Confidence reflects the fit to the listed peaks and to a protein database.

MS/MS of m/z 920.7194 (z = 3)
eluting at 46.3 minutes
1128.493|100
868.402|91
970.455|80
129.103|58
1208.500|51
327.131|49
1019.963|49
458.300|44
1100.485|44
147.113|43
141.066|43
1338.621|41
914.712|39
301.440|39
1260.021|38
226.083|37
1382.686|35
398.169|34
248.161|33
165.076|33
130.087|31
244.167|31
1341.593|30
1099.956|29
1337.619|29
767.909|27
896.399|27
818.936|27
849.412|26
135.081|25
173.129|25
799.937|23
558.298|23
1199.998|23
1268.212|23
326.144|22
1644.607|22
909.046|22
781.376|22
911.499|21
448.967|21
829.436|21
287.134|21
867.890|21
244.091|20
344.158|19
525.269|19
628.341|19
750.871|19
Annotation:
y1: 147.113
y2: 248.161
y4: 558.298
y8: 970.455
y12++: 781.376
y16++: 1019.963
y17++: 1099.956
y18++: 1128.493
y19++: 1208.500
b2: 244.091
y1-H2O: 129.103
y1-NH3: 130.087
y19-NH3++: 1199.998
b2-H2O: 226.083
b3-H2O: 327.131
b13-H2O: 1644.607
precursor-H2O+++: 914.712
Proposed peptide: ENTC(cam)GC(cam)TFNDHYYKPGEEFYTK (0.90)
Modified residues: carbamidomethylation on C4 and carbamidomethylation on C6
Monoisotopic mass: 2759.1268 Da
Error: +3.5 ppm
Source protein: Zonadhesin, like isoform X1 (zanl, A0AC58FX22)
Protein positions: 2815-2836
Stretches of unproven order: E1-N2, T7-D10, H11-K14, P15-E18, F19-Y20

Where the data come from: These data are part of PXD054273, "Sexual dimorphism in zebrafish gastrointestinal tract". This sample is of Danio rerio origin. Recorded for this sample: material: gastrointestinal tract. Digestion enzyme: trypsin. Instrument used: Q Exactive HF. Fragmentation used: HCD.